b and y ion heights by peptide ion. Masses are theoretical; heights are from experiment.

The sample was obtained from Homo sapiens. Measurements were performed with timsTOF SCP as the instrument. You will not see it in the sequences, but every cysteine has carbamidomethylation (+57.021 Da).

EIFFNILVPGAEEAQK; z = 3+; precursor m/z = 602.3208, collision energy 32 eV
475.25 [47] <y4>, 537.27 [100] <b4>, 732.35 [95] <y7>, 764.40 [88] <b6>, 829.41 [90] <y8>
928.47 [15] <y9>

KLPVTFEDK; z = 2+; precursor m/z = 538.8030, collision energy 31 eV
242.19 [21] <b2>, 262.14 [15] <y2>, 391.18 [31] <y3>, 438.31 [17] <b4>, 538.25 [50] <y4>
539.36 [14] <b5>, 639.30 [77] <y5>, 686.42 [12] <b6>, 738.37 [19] <y6>, 815.47 [17] <b7>
835.42 [100] <y7>, 930.49 [17] <b8>, 948.50 [14] <y8>

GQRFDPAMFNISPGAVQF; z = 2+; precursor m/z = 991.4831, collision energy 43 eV
294.14 [54] <y2>, 604.28 [44] <b5>, 618.32 [93] <y6>, 705.36 [89] <y7>, 772.37 [29] <b7>
903.41 [100] <b8>, 1050.48 [66] <b9>, 1164.53 [44] <b10>, 1277.61 [58] <b11>

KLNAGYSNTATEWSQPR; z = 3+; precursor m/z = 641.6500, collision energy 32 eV
272.17 [37] <y2>, 324.18 [86] <b6^2>, 400.23 [37] <y3>, 427.27 [57] <b4>, 475.24 [82] <b9^2>
484.29 [32] <b5>, 487.26 [100] <y4>, 561.28 [66] <b11^2>, 647.35 [25] <b6>, 673.34 [77] <y5>
718.84 [53] <b13^2>, 734.38 [27] <b7>, 802.38 [26] <y6>, 848.43 [45] <b8>, 903.43 [61] <y7>
949.47 [41] <b9>, 974.47 [49] <y8>, 1020.51 [30] <b10>, 1121.56 [11] <b11>

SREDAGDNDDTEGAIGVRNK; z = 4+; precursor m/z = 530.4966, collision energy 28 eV
343.72 [39] <y6^2>, 379.24 [43] <y7^2>, 407.75 [69] <y8^2>, 417.26 [43] <y3>, 423.17 [27] <b8^2>
472.27 [56] <y9^2>, 480.69 [50] <b9^2>, 488.21 [57] <b4>, 516.33 [18] <y4>, 522.79 [32] <y10^2>
559.25 [100] <b5>, 573.35 [52] <y5>, 580.31 [42] <y11^2>, 616.27 [34] <b6>, 637.82 [41] <y12^2>
686.43 [49] <y6>, 694.84 [25] <y13^2>, 731.30 [13] <b7>, 752.36 [37] <y14^2>, 757.47 [12] <y7>
780.87 [19] <y15^2>, 814.49 [23] <y8>, 845.34 [22] <b8>, 943.53 [25] <y9>, 960.37 [19] <b9>
1075.39 [6] <b10>

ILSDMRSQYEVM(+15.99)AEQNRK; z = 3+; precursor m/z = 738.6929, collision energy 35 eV
373.20 [7] <y6^2>, 446.72 [75] <y7^2>, 496.25 [100] <y8^2>, 545.32 [53] <y4>, 560.27 [56] <b5>
612.29 [62] <b10^2>, 674.36 [44] <y5>, 735.34 [20] <b12^2>, 745.40 [36] <y6>, 893.42 [71] <y14^2>
931.47 [29] <b8>, 950.94 [31] <y15^2>, 991.50 [38] <y8>, 994.45 [39] <y16^2>, 1094.53 [62] <b9>

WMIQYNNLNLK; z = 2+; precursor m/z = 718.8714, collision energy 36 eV
260.20 [68] <y2>, 318.13 [100] <b2>, 431.21 [72] <b3>, 487.32 [93] <y4>, 559.27 [25] <b4>
601.37 [63] <y5>, 715.41 [66] <y6>, 878.47 [59] <y7>, 1006.53 [50] <y8>, 1119.62 [30] <y9>

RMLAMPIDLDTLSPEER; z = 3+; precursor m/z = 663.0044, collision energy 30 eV
365.69 [92] <y6^2>, 521.28 [100] <b9^2>, 530.26 [64] <y4>, 530.27 [79] <y9^2>, 603.31 [97] <b5>
617.29 [33] <y5>, 629.32 [65] <b11^2>, 692.85 [70] <y12^2>, 729.38 [14] <b13^2>, 730.37 [92] <y6>
813.45 [7] <b7>, 831.42 [64] <y7>, 928.47 [68] <b8>, 946.45 [56] <y8>, 1059.53 [33] <y9>
1156.59 [41] <b10>

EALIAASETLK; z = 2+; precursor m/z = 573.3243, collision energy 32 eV
260.20 [16] <y2>, 314.17 [22] <b3>, 361.24 [16] <y3>, 427.26 [19] <b4>, 490.29 [14] <y4>
498.29 [11] <b5>, 569.33 [19] <b6>, 577.32 [31] <y5>, 648.36 [26] <y6>, 719.39 [100] <y7>
832.48 [66] <y8>, 945.56 [20] <y9>, 1016.60 [4] <y10>